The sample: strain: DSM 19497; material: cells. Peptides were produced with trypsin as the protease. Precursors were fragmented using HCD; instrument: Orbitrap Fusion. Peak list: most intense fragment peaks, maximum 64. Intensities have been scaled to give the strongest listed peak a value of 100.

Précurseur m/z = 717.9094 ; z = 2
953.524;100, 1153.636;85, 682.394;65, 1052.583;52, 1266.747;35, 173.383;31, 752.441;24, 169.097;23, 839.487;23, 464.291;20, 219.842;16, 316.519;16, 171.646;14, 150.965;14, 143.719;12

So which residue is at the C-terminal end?
Arginine, i.e. R.

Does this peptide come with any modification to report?
Negative.

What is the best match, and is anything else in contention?
APITVNSFVFLAR
Estimated confidence: 99%
Competing matches: none found

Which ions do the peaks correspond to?
b2 at 169.10, b5-H2O at 464.29, y12 2+ at 682.39, y6 at 752.44, y7 at 839.49, y8 at 953.52, y9 at 1052.58, y10 at 1153.64

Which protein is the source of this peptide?
Peptidyl-prolyl cis-trans isomerase (ppiB, A0A0D8FWD5), residues 58 to 70.